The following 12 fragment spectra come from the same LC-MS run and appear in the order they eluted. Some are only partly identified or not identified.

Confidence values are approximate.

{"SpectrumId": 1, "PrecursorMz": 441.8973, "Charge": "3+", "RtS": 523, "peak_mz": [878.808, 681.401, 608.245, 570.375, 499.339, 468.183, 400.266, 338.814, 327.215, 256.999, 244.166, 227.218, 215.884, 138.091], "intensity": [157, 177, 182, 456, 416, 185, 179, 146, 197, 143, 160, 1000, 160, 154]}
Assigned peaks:
* 244.166 = y2
* 400.266 = y3
* 499.339 = y4
* 570.375 = y5
* 468.183 = b4
* 681.401 = y6-NH3
* 608.245 = b6-H2O
* 327.215 = AVR internal
Call: SNHEASQAVRPK
Probability: 0.90
Could also be: none
Bond coverage: 5 of 11 | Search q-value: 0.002 | Protein match: E3 ubiquitin-protein ligase ubr3 (ubr3, F1QJX5) | Position in protein: 1022-1033 | Taxon: Danio rerio | Order not shown by the fragments: S1-E4, A5-Q7, P11-K12

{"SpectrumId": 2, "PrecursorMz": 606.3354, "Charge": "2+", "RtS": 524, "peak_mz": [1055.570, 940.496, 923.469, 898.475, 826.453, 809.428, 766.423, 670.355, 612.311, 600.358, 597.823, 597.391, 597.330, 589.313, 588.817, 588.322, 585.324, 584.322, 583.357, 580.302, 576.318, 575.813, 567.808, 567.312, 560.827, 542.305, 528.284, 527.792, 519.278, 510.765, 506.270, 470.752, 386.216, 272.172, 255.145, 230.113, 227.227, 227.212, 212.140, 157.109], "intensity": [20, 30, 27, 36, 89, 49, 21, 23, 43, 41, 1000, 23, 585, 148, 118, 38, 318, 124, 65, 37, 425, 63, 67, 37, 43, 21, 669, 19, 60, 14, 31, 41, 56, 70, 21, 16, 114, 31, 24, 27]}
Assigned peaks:
* 272.172 = y2
* 600.358 = y5
* 826.453 = y7
* 542.305 = y9(2+)
* 230.113 = b2
* 386.216 = b3
* 612.311 = b5
* 940.496 = b8
* 470.752 = b8(2+)
* 519.278 = b9(2+)
* 157.109 = y1-H2O
* 255.145 = y2-NH3
* 809.428 = y7-NH3
* 923.469 = b8-NH3
* 510.765 = b9-NH3(2+)
* 597.330 = prec-H2O(2+)
* 597.823 = prec-NH3(2+)
Call: QTRPETARPR
Probability: 0.85
Could also be: none
Bond coverage: 6 of 9 | Order not shown by the fragments: P4-E5, T6-R8

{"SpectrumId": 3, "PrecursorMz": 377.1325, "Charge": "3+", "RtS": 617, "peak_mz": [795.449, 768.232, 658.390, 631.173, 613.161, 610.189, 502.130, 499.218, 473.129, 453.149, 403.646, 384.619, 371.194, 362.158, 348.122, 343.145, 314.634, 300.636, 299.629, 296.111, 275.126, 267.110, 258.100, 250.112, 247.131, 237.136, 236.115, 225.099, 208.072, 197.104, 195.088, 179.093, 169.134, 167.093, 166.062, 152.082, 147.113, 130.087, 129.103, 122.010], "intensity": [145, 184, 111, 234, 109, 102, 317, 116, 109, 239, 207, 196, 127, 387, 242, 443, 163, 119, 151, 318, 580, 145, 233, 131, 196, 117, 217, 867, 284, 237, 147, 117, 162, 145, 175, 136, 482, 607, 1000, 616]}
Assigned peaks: no ion series assigned
Call: unidentified

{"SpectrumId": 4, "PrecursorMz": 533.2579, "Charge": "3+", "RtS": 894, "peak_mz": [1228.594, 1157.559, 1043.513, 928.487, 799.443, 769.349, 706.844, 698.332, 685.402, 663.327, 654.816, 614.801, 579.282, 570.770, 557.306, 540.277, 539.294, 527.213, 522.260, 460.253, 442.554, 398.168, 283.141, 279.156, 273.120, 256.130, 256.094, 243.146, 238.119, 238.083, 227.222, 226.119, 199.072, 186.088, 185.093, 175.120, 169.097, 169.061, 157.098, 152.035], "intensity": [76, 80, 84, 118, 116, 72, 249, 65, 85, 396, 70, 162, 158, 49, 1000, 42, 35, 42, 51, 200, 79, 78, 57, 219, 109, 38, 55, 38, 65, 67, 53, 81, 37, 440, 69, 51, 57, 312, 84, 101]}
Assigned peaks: no ion series assigned
Call: no confident match

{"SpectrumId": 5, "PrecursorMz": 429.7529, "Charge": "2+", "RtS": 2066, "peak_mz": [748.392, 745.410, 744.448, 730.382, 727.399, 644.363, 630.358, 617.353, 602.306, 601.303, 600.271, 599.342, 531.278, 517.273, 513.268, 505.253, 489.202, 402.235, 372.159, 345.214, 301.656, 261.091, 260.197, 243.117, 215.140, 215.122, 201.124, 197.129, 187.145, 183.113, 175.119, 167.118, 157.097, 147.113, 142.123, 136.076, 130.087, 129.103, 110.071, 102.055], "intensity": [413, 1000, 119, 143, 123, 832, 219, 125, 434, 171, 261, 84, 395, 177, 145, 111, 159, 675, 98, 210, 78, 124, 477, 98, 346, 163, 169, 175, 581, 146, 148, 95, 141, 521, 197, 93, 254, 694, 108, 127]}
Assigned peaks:
* 147.113 = y1
* 345.214 = y3
* 402.235 = y4
* 531.278 = y5
* 644.363 = y6
* 745.410 = y7
* 215.140 = b2
* 129.103 = y1-H2O
* 130.087 = y1-NH3
* 513.268 = y5-H2O
* 727.399 = y7-H2O
* 197.129 = b2-H2O
* 187.145 = a2
* 102.055 = E immonium
Call: ITLEGPTK
Probability: 0.95
Could also be: none
Bond coverage: 6 of 7 | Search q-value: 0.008 | Protein match: Vigilin (hdlbpa, A0A8M2BDG6) | Position in protein: 411-418 | Taxon: Danio rerio | Order not shown by the fragments: P6-T7

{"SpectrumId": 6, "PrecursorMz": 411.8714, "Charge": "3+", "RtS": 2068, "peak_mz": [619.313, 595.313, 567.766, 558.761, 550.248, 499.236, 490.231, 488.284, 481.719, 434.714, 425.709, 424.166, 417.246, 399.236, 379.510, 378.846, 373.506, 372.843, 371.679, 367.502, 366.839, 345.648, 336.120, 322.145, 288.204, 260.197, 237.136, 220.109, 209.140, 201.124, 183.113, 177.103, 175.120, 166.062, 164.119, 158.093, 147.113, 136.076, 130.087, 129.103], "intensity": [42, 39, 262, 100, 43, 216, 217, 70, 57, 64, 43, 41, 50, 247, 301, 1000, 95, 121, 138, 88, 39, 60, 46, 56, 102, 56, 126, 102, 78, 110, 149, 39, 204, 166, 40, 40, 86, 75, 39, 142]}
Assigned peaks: no ion series assigned
Call: none found

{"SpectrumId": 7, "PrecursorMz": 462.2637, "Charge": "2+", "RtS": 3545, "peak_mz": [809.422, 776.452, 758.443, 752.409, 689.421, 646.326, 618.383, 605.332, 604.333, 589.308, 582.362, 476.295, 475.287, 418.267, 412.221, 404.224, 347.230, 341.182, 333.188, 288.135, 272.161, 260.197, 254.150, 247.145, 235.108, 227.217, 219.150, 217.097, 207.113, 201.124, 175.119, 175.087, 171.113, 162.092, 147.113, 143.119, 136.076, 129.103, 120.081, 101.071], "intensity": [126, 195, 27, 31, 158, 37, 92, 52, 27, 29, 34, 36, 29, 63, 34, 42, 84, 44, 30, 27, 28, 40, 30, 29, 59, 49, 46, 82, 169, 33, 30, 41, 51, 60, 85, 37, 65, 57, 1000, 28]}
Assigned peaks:
* 147.113 = y1
* 260.197 = y2
* 347.230 = y3
* 418.267 = y4
* 618.383 = y6
* 689.421 = y7
* 776.452 = y8
* 235.108 = b2
* 129.103 = y1-H2O
* 201.124 = y4-NH3(2+)
* 758.443 = y8-H2O
* 217.097 = b2-H2O
* 288.135 = b3-H2O
* 646.326 = b7-H2O
* 207.113 = a2
* 254.150 = ASL-H2O internal
* 272.161 = ASL internal
* 120.081 = F immonium
Call: FSASLASLK
Probability: 0.99
Could also be: none
Bond coverage: 7 of 8 | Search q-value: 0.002 | Protein match: Integrin alpha-D isoform 1 precursor (zmp:0000001082, A0AB13A433) | Position in protein: 507-515 | Taxon: Danio rerio | Order not shown by the fragments: S4-L5

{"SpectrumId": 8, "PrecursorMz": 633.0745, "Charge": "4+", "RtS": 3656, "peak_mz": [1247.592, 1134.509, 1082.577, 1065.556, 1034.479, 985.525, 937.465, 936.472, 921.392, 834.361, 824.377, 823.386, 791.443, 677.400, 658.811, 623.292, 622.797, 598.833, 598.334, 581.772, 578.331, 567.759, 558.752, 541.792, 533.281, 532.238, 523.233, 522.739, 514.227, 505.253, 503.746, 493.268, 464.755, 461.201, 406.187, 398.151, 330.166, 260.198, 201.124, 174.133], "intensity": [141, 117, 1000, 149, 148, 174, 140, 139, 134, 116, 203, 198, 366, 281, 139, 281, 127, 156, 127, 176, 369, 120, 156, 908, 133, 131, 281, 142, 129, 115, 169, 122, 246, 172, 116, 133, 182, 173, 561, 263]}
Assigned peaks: no ion series assigned
Call: not identified

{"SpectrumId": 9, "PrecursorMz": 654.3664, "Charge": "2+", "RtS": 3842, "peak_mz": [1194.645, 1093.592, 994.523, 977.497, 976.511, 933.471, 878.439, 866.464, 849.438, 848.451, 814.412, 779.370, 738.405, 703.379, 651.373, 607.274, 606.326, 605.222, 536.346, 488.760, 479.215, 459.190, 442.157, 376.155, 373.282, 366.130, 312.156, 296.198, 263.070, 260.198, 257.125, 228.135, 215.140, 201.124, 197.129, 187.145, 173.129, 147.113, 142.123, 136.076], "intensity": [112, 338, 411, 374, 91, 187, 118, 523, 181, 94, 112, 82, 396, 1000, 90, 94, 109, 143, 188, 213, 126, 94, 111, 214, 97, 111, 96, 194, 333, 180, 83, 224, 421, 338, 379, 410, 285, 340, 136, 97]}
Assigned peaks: no ion series assigned
Call: none found

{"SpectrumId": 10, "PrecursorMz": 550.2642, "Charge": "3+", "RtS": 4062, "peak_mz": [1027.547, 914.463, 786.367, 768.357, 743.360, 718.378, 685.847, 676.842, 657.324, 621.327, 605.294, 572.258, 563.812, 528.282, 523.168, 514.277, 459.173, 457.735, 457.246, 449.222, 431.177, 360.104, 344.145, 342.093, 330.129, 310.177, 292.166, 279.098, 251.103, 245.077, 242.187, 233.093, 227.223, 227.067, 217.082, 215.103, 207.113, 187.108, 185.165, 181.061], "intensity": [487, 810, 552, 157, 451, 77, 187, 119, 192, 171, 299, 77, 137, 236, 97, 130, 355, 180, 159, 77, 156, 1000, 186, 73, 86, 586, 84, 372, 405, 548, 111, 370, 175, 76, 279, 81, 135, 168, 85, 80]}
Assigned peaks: no ion series assigned
Call: not identified

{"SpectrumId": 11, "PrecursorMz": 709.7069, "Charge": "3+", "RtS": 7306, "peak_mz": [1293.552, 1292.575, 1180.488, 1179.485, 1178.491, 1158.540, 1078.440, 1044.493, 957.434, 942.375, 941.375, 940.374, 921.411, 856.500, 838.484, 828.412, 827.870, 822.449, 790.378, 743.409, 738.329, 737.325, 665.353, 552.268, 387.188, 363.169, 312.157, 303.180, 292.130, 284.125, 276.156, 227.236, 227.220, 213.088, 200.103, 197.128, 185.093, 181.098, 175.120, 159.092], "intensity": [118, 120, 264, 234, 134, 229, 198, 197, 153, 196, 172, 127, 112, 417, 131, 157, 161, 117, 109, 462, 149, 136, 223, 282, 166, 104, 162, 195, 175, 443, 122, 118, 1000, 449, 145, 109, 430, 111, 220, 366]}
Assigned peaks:
* 276.156 = y2
* 552.268 = y4
* 665.353 = y5
* 828.412 = y6
* 1044.493 = y8
* 1158.540 = y9
* 743.409 = b6
* 856.500 = b7
* 387.188 = y3-H2O
* 838.484 = b7-H2O
* 159.092 = W immonium
Call: KVTLWDLLNSEYLFEEK
Probability: 0.99
Could also be: none
Bond coverage: 8 of 16 | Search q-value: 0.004 | Protein match: Epiplakin isoform X1 (eppk1, A0AC58HX54) | Position in protein: 795-811 | Taxon: Danio rerio | Order not shown by the fragments: K1-D6, S10-E11, F14-E15, E16-K17

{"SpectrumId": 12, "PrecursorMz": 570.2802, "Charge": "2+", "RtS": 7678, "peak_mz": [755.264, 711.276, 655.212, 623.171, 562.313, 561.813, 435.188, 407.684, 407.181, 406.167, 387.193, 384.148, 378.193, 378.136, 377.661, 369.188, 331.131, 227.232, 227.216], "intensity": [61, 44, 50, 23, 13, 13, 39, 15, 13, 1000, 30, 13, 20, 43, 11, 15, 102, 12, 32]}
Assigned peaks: no ion series assigned
Call: unidentified

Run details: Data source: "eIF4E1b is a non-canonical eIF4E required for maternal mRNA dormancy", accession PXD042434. Sample: Danio rerio. Enzyme used for proteolysis: trypsin. Fragmentation was done with HCD.